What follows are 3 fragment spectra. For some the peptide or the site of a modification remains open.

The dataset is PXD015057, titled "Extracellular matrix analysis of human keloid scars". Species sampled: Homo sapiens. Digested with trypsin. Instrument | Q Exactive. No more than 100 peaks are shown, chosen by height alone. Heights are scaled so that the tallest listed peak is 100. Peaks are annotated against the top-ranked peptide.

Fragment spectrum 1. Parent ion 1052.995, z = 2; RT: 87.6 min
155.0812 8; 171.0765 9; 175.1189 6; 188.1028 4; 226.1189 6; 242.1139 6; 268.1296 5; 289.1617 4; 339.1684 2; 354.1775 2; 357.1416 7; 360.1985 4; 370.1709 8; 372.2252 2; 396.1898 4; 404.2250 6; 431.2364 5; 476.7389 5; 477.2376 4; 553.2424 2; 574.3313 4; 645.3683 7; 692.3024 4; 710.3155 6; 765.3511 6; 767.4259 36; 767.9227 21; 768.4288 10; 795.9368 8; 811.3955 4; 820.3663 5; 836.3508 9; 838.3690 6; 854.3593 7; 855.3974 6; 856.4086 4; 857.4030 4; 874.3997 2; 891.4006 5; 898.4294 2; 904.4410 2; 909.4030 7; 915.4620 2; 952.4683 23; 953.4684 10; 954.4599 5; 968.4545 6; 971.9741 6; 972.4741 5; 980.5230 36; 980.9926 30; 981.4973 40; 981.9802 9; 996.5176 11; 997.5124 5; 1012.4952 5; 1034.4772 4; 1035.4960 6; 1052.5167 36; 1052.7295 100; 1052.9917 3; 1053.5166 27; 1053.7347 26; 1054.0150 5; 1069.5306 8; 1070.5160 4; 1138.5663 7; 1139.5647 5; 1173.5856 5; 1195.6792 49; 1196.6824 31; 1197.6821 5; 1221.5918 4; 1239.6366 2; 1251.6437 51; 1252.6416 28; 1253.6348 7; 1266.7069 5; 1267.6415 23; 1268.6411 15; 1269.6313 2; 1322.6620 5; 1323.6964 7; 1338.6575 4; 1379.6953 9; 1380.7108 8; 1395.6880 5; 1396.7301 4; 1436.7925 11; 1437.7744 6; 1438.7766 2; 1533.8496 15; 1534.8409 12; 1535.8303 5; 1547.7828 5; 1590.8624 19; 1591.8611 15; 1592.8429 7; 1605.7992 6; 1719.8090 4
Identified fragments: nothing assigned
Peptide: no reliable match

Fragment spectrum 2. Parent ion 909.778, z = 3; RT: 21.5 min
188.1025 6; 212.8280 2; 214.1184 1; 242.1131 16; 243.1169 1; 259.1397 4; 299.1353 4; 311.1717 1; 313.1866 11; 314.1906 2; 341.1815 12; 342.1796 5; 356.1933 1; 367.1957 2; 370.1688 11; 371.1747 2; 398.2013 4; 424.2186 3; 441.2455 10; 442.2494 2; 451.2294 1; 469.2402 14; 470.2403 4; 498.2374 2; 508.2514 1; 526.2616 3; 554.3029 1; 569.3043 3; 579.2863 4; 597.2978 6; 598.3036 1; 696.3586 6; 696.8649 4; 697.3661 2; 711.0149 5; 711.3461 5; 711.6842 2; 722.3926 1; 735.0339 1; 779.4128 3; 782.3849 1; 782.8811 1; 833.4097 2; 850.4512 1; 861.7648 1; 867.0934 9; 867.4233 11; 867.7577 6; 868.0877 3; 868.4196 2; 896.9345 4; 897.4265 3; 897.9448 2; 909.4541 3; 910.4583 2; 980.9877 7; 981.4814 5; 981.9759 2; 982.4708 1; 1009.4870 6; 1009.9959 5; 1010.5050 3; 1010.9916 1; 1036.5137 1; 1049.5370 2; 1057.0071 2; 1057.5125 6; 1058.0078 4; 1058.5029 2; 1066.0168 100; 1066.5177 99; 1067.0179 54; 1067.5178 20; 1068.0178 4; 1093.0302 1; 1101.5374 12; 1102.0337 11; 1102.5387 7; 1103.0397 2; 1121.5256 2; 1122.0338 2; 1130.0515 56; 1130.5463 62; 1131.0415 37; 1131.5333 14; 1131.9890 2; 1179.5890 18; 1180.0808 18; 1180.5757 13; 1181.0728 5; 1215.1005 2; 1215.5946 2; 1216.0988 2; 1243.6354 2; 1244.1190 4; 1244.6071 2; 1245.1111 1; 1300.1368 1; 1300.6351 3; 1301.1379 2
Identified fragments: nothing assigned
Peptide: none found

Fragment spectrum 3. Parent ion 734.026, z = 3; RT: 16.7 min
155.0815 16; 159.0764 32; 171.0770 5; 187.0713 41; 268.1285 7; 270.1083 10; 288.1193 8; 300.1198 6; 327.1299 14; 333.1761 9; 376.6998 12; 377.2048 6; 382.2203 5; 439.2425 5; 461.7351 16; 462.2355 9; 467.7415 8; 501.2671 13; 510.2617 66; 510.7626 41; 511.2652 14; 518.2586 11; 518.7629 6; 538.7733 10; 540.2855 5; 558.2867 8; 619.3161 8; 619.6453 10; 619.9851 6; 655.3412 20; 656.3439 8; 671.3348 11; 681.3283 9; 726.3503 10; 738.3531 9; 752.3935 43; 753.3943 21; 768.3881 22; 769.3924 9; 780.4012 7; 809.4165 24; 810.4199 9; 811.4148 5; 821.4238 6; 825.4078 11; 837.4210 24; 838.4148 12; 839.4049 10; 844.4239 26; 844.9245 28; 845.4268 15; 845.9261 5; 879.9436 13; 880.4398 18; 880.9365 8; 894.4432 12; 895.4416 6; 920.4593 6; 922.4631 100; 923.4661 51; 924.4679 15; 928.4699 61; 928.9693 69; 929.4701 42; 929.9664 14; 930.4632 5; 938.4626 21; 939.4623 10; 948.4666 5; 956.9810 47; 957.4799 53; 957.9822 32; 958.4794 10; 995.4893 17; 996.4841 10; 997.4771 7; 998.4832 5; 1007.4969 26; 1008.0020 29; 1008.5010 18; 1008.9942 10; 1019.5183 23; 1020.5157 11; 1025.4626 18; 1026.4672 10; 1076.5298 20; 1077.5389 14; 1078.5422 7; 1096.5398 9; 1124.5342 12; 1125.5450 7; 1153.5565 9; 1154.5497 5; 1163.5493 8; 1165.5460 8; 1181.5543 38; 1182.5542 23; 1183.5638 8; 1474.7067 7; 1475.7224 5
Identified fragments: nothing assigned
Peptide: no peptide assigned